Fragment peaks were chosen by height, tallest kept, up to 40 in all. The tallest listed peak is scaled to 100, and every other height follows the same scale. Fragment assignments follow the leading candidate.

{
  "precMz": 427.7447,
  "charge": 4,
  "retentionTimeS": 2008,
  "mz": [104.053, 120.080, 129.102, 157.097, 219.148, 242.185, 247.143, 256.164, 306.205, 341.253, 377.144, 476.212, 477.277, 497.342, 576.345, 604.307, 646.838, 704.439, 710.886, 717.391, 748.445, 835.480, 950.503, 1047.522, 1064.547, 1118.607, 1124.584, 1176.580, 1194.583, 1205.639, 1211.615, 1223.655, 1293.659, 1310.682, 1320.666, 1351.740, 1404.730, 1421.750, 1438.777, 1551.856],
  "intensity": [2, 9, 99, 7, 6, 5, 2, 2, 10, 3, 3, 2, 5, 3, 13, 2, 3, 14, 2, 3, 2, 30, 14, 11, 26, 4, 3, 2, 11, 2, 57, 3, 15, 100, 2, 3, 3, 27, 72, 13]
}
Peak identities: 477.277: y4, 576.345: y5, 704.439: y6, 835.480: y7, 950.503: y8, 1064.547: y9, 1211.615: y10, 1310.682: y11, 1438.777: y12, 1551.856: y13, 157.097: b2, 497.342: b5, 1047.522: y9-17, 1194.583: y10-17, 1293.659: y11-17, 646.838: y11-18^2+, 1421.750: y12-17, 710.886: y12-18^2+, 129.102: a2, 242.185: a3, 219.148: internal-VF-28, 247.143: internal-VF, 341.253: internal-VIK, 377.144: internal-FND, 476.212: internal-VFND, 104.053: imm. M, 120.080: imm. F
Proposed peptide: GVIKVFNDMKVRKSS [almost certain]
Modifications: none | Mass error: -0.3 ppm | Matched intensity: 93% | Bonds covered: 10 of 14 | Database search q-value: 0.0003 | Protein match: Cofilin-1 (CFL1, Q5E9F7) | Protein positions: 10-24 | Organism: Bos taurus

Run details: Sample organism: Bos taurus. The peptides under study were measured in the absence of a protease digestion step.